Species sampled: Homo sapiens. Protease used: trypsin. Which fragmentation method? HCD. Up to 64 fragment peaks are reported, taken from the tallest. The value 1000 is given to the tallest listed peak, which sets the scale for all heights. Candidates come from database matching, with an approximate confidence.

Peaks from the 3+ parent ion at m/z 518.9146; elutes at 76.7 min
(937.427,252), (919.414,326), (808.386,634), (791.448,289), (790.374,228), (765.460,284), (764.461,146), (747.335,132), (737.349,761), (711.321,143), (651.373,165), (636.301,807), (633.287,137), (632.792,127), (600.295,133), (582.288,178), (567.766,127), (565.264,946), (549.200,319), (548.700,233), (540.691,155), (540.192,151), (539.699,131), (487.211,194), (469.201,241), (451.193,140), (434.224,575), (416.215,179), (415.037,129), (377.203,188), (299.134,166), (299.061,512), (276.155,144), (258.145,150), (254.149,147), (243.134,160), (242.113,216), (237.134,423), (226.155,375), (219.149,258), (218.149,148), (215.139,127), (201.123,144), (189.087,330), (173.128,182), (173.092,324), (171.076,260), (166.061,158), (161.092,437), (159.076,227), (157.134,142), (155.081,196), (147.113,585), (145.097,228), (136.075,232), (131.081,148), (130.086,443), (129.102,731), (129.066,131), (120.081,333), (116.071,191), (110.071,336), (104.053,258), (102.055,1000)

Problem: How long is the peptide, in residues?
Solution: It has 16 residues.

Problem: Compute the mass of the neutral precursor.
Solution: 1553.722 Da, which is the difference m/z − 1.00728 multiplied by 3.

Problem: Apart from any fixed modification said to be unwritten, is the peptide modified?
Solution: Modifications to report: none.

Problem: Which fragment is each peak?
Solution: 147.113: y1 +K, 276.155: y2 +E, 377.203: y3 +T, 434.224: y4 +G, 565.264: y5 +M, 636.301: y6 +A, 737.349: y7 +T, 808.386: y8 +A, 937.427: y9 +E, 189.087: b2 +TS, 129.102: y1-18, 130.086: y1-17, 258.145: y2-18, 416.215: y4-18, 790.374: y8-18, 919.414: y9-18, 171.076: b2-18, 242.113: b3-18, 487.211: b6-18, 600.295: b7-18, 161.092: a2, 131.081: internal-SA-28, 145.097: internal-AT-28, 155.081: internal-AT-18, 159.076: internal-SA, 173.092: internal-AT, 173.128: internal-SL-28, 201.123: internal-SL, 215.139: internal-LE-28, 243.134: internal-LE, 102.055: immonium E, 104.053: immonium M

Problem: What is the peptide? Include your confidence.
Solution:
1. TSASASLEATAMGTEK 99%